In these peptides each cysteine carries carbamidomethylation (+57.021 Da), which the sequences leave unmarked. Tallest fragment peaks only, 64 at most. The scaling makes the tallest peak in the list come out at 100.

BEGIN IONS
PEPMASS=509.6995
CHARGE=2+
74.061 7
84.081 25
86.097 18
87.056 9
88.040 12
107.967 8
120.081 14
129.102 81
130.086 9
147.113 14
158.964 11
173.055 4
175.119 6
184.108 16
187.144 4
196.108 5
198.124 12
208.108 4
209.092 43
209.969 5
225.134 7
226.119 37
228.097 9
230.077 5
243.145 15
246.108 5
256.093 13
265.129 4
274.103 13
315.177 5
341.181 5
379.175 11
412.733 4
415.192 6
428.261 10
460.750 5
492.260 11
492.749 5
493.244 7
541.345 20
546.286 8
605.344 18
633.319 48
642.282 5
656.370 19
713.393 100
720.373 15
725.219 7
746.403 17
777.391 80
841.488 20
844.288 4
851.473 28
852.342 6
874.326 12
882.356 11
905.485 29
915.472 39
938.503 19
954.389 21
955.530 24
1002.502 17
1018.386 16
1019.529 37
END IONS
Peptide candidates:
- NDM(+15.99)PDNFK, carrying a sodium ion in place of a proton (+21.982 Da) at an undetermined site	low
Observed mass: 1017.384 Da
Ion assignments: y1 147.113, y5 642.282, b2 230.077, b6 725.219, y1-H2O 129.102, y1-NH3 130.086, a1 87.056, p 1018.386, K-NH3 immonium 84.081, D immonium 88.040, F immonium 120.081

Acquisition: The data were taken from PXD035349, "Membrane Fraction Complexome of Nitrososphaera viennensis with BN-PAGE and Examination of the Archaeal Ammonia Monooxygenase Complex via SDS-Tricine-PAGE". The specimen is from Nitrososphaera viennensis EN76. The study characterises the membrane protein complexes of the ammonia-oxidizing archaeon Nitrososphaera viennensis to determine the subunit composition of the ammonia monooxygenase (AMO) complex. Membrane proteins from bioreactor-grown cells were separated by blue native PAGE, and gel bands were analysed by proteomics. The main AMO band was further resolved by SDS-Tricine-PAGE, and an AmoC band was digested with trypsin, chymotrypsin or GluC to distinguish AmoC homologs. Recorded for this sample: strain: EN76; material: membrane fraction; medium: freshwater medium with ammonium chloride and pyruvate; setting: continuous bioreactor culture; extract: n-dodecyl-beta-D-maltoside solubilised membrane proteins, gel bands. Protein digestion was performed with trypsin. Measurements were performed with Q Exactive HF as the instrument. Where isotope peaks gave a fragment's charge, it was converted to its singly charged m/z.